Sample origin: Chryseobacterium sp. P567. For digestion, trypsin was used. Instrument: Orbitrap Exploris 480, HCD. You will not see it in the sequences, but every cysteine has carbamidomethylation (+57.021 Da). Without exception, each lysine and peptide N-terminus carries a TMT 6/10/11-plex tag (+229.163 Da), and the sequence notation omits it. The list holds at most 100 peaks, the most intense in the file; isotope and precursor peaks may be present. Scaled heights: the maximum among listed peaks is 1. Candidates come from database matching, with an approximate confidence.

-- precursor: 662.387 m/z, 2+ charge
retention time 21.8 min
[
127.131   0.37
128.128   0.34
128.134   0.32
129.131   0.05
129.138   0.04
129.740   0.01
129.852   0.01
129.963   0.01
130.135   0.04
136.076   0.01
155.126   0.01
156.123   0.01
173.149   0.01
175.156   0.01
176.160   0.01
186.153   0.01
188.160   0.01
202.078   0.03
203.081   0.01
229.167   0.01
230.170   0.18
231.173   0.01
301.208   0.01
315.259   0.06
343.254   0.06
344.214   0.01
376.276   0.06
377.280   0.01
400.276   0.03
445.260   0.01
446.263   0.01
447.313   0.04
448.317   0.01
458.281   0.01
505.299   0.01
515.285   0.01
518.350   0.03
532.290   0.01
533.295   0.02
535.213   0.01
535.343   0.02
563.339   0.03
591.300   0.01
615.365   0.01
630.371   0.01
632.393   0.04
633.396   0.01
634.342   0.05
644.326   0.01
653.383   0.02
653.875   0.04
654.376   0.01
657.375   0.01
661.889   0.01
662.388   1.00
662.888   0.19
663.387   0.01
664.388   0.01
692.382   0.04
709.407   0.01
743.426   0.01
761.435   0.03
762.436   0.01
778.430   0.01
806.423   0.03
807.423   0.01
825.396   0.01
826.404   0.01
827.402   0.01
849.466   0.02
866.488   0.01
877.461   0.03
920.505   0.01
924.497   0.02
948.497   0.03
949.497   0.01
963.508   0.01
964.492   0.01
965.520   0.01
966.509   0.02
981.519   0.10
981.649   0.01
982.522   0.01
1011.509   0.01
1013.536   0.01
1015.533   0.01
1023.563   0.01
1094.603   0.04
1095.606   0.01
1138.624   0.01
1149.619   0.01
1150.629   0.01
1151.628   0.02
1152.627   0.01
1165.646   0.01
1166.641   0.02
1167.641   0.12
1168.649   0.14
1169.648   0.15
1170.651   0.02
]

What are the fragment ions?
127.13 tag reporter | 128.13 tag reporter | 128.13 tag reporter | 129.13 tag reporter | 129.14 tag reporter | 130.14 tag reporter | 136.08 Y immonium | 230.17 whole tag | 231.17 whole tag 13C | 315.26 a1 | 343.25 b1 | 376.28 y1 | 377.28 y1 13C | 400.28 b2 | 447.31 y2 | 448.32 y2 13C | 518.35 y3 | 535.34 a3 | 563.34 b3 | 615.37 y4-NH3 | 632.39 y4 | 633.40 y4 13C | 653.38 precursor-H2O++ | 653.88 precursor-NH3++ | 654.38 precursor-NH3++ 13C | 662.39 precursor++ | 662.89 precursor++ 13C | 663.39 precursor++ 13C2 | 664.39 a4 | 692.38 b4 | 743.43 y5-H2O | 761.44 y5 | 762.44 y5 13C | 778.43 a5 | 806.42 b5 | 807.42 b5 13C | 849.47 a6 | 877.46 b6 | 920.51 a7 | 924.50 y6 | 948.50 b7 | 949.50 b7 13C | 963.51 y7-H2O | 964.49 y7-NH3 | 981.52 y7 | 982.52 y7 13C

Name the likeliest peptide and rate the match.
* IGYENAAK - 99%

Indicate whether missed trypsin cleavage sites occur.
No site was missed.

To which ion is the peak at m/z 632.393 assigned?
m/z 632.393 is due to y4, that is, the last 4 residues (NAAK), charge 1+.